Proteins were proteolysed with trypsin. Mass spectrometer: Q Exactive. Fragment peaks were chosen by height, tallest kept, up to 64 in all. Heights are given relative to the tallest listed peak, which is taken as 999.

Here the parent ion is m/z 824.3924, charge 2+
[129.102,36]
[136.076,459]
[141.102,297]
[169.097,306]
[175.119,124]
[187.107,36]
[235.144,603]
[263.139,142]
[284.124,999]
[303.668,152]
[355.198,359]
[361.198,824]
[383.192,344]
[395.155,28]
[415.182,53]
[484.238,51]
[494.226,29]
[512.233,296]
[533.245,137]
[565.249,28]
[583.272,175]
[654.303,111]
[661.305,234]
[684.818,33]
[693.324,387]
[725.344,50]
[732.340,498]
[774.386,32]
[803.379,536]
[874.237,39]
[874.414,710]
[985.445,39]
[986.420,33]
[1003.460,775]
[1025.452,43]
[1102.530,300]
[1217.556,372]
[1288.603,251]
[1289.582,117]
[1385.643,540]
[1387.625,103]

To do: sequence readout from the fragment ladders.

The precursor's neutral mass is 1646.770 Da, given m/z 824.3924 and charge 2+.

Reading from the C-terminal end, the y series starts at water plus a proton (19.018):
y1 175.119: +156.101 = R
y2 361.198: +186.079 = W
y4 533.245: +172.047 = a gap (could be D + G, in either order)
y5 661.305: +128.060 = Q
y6 732.340: +71.035 = A
y7 803.379: +71.039 = A
y8 874.414: +71.035 = A
y9 1003.460: +129.046 = E
y10 1102.530: +99.070 = V
y11 1217.556: +115.026 = D
y12 1288.603: +71.047 = A
y13 1385.643: +97.040 = P
From the end of the y ladder to the whole peptide (MH+): 262.13 = a gap (could be V + Y, in either order)

What the steps support is (262.13 Da)PADVEAAAQ(172.047 Da)WR; they leave the rest open.

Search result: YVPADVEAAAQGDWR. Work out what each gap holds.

YV accounts for the 262.13 gap (calc. 262.132).
GD accounts for the 172.047 gap (calc. 172.048).
Total: 1646.769 Da calculated, 1646.770 Da from the precursor.

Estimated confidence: 99%
Assigned peaks:
m/z 284.124: internal PAD
m/z 361.198: y2
m/z 1003.460: y9
m/z 874.414: y8
m/z 235.144: a2
m/z 1385.643: y13
m/z 803.379: y7
m/z 732.340: y6
m/z 136.076: immonium Y
m/z 693.324: y13 2+
m/z 1217.556: y11
m/z 383.192: internal VPAD
m/z 169.097: internal PA
m/z 1102.530: y10
m/z 141.102: internal PA-CO
m/z 512.233: internal PADVE
m/z 1288.603: y12
m/z 661.305: y5
m/z 583.272: internal PADVEA
m/z 263.139: b2
m/z 533.245: y4
m/z 175.119: y1
m/z 415.182: internal ADVE
m/z 985.445: y9-H2O
m/z 684.818: y13-NH3 2+